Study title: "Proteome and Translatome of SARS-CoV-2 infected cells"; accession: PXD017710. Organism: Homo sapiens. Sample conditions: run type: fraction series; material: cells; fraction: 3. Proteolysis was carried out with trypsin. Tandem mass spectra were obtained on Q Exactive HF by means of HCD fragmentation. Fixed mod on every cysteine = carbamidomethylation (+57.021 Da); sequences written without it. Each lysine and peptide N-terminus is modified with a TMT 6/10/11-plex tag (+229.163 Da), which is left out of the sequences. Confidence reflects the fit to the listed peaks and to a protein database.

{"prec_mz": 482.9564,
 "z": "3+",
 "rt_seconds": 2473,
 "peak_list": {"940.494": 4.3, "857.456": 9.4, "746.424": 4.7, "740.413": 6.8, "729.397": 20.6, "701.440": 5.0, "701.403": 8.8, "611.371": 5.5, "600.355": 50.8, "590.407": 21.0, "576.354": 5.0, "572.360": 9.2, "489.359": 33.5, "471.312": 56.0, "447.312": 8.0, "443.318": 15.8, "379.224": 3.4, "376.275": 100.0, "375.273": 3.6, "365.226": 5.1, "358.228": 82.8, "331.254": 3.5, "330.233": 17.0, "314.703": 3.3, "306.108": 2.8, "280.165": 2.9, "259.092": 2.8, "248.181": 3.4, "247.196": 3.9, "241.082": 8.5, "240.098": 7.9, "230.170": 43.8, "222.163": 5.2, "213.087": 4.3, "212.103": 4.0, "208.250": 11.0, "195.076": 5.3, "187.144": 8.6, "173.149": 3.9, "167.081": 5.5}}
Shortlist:
#1 QIEEQTIK | 99%
Mods: only the fixed ones
Calculated monoisotopic mass: 1445.8495 Da
Error: -1.5 ppm
Explained intensity: 81%
Cleavages seen: 7 of 7
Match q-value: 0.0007
Protein match: Radixin (RDX, P35241)
Taxon: Homo sapiens
Precursor neutral mass: 1445.847 Da
Assigned peaks:
376.275  y1
358.228  b1
471.312  b2
600.355  b3
230.170  intact tag
489.359  y2
590.407  y3
729.397  b4
330.233  a1
443.318  a2
857.456  b5
572.360  a3
701.403  a4
241.082  EE-H2O internal
701.440  y4-NH3
940.494  b6-H2O
259.092  EE internal